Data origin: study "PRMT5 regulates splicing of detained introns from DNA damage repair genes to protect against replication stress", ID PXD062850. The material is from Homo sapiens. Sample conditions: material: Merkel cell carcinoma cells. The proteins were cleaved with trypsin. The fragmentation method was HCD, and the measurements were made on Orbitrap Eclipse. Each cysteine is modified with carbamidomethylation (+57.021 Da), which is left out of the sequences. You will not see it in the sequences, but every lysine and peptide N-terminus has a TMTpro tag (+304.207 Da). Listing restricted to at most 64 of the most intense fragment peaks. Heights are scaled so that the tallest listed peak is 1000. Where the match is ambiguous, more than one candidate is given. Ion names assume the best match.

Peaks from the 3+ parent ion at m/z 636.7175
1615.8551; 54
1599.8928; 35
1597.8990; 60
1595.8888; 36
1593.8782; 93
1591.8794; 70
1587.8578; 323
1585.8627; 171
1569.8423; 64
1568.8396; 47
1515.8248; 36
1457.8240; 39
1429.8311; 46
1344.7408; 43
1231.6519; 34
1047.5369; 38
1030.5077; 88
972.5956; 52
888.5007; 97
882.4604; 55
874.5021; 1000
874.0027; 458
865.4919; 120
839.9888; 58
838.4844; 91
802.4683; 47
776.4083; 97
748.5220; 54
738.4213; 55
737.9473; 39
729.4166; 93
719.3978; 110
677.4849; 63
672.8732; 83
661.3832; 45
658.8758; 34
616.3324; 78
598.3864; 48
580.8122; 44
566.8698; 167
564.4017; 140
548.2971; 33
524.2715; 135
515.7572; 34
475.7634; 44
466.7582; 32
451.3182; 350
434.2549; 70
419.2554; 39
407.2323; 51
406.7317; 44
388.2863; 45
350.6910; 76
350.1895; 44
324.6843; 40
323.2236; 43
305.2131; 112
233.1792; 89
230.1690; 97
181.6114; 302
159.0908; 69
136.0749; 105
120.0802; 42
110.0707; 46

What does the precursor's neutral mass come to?
With 1.00728 as the proton mass, (m/z − 1.00728) × 3 = 1907.131 Da.

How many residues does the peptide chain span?
Peptide length = 11 residues.

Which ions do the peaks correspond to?
451.32	y1 +K
564.40	y2 +L
677.48	y3 +L
748.52	y4 +A
566.87	y7++ +RDI
737.95	y10++ +NLD
434.25	b1 +E
548.30	b2 +N
661.38	b3 +L
776.41	b4 +D
466.76	b5++ +R
1047.54	b6 +D
524.27	b6++
580.81	b7++ +I
1231.65	b8 +A
616.33	b8++
1344.74	b9 +L
672.87	b9++
1457.82	b10 +L
729.42	b10++
1030.51	b6-NH3
515.76	b6-NH3++
1429.83	a10
305.21	cleaved tag

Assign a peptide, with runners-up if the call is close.
  ENLDRDIALLK: high, 99%

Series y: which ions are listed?
y1, y2, y3, y4, y7 and y10.

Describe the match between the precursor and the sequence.
A theoretical m/z of 636.7185 puts the error at -1.6 ppm.

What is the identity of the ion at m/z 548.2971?
m/z 548.2971, ion b2, the first 2 residues (EN), charge 1+.

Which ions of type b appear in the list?
b1, b2, b3, b4, b5, b6, b7, b8, b9 and b10.